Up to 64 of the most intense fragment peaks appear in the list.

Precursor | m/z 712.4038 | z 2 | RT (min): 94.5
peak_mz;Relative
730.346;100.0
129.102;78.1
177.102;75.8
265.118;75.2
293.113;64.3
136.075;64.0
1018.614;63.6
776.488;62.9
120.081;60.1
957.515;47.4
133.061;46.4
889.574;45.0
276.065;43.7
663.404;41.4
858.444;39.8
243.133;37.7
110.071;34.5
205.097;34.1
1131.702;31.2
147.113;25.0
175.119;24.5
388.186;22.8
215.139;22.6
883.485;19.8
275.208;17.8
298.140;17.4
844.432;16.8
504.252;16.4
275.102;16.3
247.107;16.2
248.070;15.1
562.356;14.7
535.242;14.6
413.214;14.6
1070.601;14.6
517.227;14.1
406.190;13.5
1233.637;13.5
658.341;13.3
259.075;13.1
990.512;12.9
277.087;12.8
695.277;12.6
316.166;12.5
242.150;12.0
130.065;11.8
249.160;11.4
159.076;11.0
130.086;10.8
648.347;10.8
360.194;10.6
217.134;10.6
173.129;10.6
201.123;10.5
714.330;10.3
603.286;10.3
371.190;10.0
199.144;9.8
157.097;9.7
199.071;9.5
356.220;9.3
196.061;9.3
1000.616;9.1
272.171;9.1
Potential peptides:
- EYIEIITSSIKK (0.99)
Modifications: none; Monoisotopic mass: 1422.7970 Da; Precursor mass error: -2.8 ppm; Bond coverage: 8 of 11; Protein: Protein BRICK1 (Brk1, Q91VR8); Location: 20-31; Species: Mus musculus; Precursor neutral mass: 1422.793 Da; Order taken from the database: E1-Y2, S8-I10
Annotation: {"129.102": "y(1)-H2O", "130.086": "y(1)-NH3", "136.075": "Y immonium", "147.113": "y(1)", "265.118": "a(2)", "275.102": "b(2)-H2O", "275.208": "y(2)", "293.113": "b(2)", "356.220": "internal IEI", "388.186": "b(3)-H2O", "517.227": "b(4)-H2O", "535.242": "b(4)", "562.356": "y(5)", "663.404": "y(6)", "776.488": "y(7)", "889.574": "y(8)", "1018.614": "y(9)", "1131.702": "y(10)"}

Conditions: Material from Mus musculus was analysed. The peptides come from proteins digested with trypsin. Recorded with HCD fragmentation (instrument: Orbitrap Exploris 480).